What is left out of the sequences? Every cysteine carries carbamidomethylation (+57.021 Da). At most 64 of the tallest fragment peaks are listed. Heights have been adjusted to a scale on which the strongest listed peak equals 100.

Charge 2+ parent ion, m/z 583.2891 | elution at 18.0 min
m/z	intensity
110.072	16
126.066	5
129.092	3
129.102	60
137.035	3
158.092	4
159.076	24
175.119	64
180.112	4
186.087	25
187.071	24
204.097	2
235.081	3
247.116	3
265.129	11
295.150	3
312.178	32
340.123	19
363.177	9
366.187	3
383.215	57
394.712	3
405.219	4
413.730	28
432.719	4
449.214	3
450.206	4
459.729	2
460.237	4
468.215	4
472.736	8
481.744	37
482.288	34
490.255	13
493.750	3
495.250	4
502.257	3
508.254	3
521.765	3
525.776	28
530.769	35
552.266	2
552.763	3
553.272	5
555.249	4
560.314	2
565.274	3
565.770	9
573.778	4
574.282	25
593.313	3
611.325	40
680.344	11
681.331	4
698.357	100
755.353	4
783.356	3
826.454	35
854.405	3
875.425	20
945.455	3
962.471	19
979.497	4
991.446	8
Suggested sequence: DAH[Oxidation]KSEVAHR [90%]
PTMs: oxidation on H3
Molecular formula: C47H76N18O17
Calculated mass: 1164.5636 Da
Precursor mass error: +0.1 ppm
Explained intensity: 72%
Taxon: Homo sapiens
Measured neutral mass: 1164.564 Da
Order not fixed by the main ion series: none
Peak labels: imm(H) (110.072); y1-NH3 (158.092); a2 (159.076); y1 (175.119); b2 (187.071); y2-NH3 (295.150); y2 (312.178); b3 (340.123); y3-NH3 (366.187); y3 (383.215); y7-NH3++ (405.219); y7++ (413.730); b4-H2O (450.206); b4 (468.215); y8-NH3++ (481.744); y4 (482.288); y8++ (490.255); y9++ (525.776); b5 (555.249); precursor-H2O++ (574.282); y5-H2O (593.313); y5 (611.325); y6-H2O (680.344); y6-NH3 (681.331); y6 (698.357); b7 (783.356); y7 (826.454); b8 (854.405); y8-NH3 (962.471); y8 (979.497); b9 (991.446)

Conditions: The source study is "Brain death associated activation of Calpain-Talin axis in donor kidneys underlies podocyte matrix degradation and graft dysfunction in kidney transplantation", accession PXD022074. Organism(s): Homo sapiens. The sample: run type: fraction series; material: kidney cortex biopsy, pooled; fraction: gel slice 11. The sample was digested using trypsin. Measured on Q Exactive HF.